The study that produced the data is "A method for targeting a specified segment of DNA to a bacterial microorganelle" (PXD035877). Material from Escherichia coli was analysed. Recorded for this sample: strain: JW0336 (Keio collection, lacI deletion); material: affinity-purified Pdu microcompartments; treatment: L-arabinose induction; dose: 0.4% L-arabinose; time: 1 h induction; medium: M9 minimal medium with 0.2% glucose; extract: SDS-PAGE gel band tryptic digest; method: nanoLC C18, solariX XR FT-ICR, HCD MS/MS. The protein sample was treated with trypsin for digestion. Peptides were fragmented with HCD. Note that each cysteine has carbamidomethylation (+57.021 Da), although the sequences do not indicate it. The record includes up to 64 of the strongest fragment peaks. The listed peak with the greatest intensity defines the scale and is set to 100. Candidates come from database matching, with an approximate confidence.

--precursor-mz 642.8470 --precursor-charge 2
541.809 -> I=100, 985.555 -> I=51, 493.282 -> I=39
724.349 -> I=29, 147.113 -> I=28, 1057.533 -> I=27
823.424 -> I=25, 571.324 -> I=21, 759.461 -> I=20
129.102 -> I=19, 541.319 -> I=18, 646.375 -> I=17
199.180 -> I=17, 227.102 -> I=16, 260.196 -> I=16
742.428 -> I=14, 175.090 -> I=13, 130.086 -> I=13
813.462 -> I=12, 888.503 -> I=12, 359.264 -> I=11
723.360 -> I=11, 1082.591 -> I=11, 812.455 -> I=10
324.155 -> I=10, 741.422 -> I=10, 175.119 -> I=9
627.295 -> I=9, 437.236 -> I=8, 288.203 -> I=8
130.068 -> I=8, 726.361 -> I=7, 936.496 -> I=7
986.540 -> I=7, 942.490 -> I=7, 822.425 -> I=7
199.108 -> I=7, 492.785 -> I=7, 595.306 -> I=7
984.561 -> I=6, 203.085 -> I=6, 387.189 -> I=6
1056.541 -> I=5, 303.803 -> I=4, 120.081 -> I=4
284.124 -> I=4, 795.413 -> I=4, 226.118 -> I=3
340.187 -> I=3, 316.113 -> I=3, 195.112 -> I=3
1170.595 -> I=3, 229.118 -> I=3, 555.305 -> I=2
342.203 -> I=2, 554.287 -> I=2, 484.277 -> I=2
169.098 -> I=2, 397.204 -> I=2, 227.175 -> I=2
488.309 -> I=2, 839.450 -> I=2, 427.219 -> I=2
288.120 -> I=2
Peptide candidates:
  MAPPQ[Deamidated]ISAEVLK (very high, 99%)
Elemental formula: C57H97N13O18S | Calculated mass: 1283.6795 Da | Protein: Chaperone protein DnaK (dnaK, P0A6Z0) | Residues: 110-121 | Observed mass: 1283.679 Da | Residues whose order the peaks leave open: M1-A2, S7-A8
What each peak is:
147.113,y1
260.196,y2
359.264,y3
488.309,y4
646.375,y6
759.461,y7
888.503,y8
985.555,y9
493.282,y9 2+
541.809,y10 2+
203.085,b2
129.102,y1-H2O
130.086,y1-NH3
742.428,y7-NH3
484.277,y9-H2O 2+
175.090,a2
169.098,AP internal
195.112,PP internal
199.108,PQ[Deamidated]-CO internal
227.102,PQ[Deamidated] internal
229.118,EV internal
288.120,SAE internal
324.155,PPQ[Deamidated] internal
340.187,PQ[Deamidated]I internal
342.203,EVL internal
387.189,SAEV internal
427.219,PQ[Deamidated]IS internal
437.236,PPQ[Deamidated]I internal
595.306,PPQ[Deamidated]ISA internal
627.295,PQ[Deamidated]ISAE internal